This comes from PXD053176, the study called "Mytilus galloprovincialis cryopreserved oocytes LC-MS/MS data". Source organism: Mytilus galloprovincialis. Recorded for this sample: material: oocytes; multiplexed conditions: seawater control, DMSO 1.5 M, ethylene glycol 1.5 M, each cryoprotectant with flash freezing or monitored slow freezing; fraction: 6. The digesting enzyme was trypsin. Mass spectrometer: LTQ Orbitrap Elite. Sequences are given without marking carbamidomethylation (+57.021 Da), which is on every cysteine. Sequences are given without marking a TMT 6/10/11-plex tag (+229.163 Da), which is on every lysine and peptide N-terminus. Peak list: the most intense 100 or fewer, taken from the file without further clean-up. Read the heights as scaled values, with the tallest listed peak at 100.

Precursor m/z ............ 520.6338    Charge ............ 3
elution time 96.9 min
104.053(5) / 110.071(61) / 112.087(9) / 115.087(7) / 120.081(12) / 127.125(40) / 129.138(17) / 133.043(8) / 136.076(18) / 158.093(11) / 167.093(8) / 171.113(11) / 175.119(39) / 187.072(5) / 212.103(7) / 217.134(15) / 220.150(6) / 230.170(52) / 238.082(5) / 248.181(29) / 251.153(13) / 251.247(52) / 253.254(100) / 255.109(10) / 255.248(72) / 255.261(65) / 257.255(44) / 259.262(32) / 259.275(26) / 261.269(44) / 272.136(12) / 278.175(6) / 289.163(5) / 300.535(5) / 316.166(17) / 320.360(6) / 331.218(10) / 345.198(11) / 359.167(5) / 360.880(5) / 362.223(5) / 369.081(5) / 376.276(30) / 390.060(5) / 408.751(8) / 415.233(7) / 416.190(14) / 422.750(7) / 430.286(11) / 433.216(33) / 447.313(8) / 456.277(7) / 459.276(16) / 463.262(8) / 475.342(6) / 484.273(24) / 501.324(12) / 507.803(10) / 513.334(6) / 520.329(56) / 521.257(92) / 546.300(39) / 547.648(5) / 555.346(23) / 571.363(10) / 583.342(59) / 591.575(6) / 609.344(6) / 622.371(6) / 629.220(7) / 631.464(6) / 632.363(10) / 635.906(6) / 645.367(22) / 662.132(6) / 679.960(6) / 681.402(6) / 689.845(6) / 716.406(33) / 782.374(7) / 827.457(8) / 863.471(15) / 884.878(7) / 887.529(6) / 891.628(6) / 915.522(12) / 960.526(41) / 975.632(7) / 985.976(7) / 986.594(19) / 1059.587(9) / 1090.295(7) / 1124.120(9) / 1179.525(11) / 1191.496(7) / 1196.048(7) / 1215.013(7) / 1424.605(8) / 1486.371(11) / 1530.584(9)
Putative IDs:
1. DRVPFAVIGSNR, 99%
Modifications: only the fixed ones
Monoisotopic mass: 1558.8783 Da
Error: +0.8 ppm
Intensity explained: 33%
Cleavages seen: 10 of 11
Source protein: Septin 7 (MGAL_10B012631, A0A8B6EAT0)
Measured neutral mass: 1558.880 Da
Residues the ladder does not order: G9-S10
Identified fragments: 112.09 is Imm-R-NH3, 120.08 is Imm-F, 127.13 is reporter, 129.14 is reporter, 158.09 is y1-NH3, 175.12 is y1, 230.17 is whole tag, 251.15 is b2^2+, 272.14 is y2-NH3, 289.16 is y2, 316.17 is PFA internal, 345.20 is b1, 359.17 is y3-NH3, 415.23 is VPFA internal, 416.19 is y4-NH3, 422.75 is b5^2+, 433.22 is y4, 484.27 is b2-NH3, 507.80 is b7^2+, 546.30 is y5, 583.34 is b3-NH3, 645.37 is y6, 716.41 is y7, 827.46 is b5-NH3, 863.47 is y8, 887.53 is a6, 915.52 is b6, 960.53 is y9, 1059.59 is y10